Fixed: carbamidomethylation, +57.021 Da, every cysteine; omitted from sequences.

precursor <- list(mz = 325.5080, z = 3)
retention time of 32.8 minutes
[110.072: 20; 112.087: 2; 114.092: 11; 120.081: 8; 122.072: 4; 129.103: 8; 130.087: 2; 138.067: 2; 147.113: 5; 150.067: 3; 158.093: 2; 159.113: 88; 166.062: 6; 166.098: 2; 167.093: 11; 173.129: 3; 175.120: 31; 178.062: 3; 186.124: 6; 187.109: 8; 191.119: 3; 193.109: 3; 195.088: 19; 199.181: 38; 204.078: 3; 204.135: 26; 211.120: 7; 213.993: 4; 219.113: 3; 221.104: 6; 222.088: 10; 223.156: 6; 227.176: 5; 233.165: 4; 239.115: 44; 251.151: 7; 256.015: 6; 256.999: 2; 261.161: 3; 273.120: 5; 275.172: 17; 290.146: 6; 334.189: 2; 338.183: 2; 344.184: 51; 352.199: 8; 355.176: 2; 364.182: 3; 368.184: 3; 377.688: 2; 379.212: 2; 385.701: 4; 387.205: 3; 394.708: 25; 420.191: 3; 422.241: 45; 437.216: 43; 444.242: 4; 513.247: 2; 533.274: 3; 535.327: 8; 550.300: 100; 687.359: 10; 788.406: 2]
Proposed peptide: SVTHLFDR
Chance of being right: 99%
Chemical formula: C43H67N13O13
Calculated monoisotopic mass: 973.4981 Da
Error: +4.1 ppm
Bonds covered: 7 of 7
Precursor neutral mass: 973.502 Da
Peaks accounted for: 175.12: y(1); 290.15: y(2); 437.22: y(3); 219.11: y(3)(2+); 550.30: y(4); 687.36: y(5); 344.18: y(5)(2+); 788.41: y(6); 394.71: y(6)(2+); 444.24: y(7)(2+); 187.11: b(2); 158.09: y(1)-NH3; 273.12: y(2)-NH3; 420.19: y(3)-NH3; 533.27: y(4)-NH3; 385.70: y(6)-H2O(2+); 159.11: a(2); 211.12: internal TH-CO; 221.10: internal TH-H2O; 223.16: internal HL-CO; 233.17: internal LF-CO; 239.12: internal TH; 251.15: internal HL; 261.16: internal LF; 334.19: internal THL-H2O; 338.18: internal VTH; 352.20: internal THL; 513.25: internal HLFD; 110.07: immonium H; 112.09: immonium R-NH3; 120.08: immonium F

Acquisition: Sampled organism(s): Homo sapiens. Tandem mass spectra were obtained by HCD.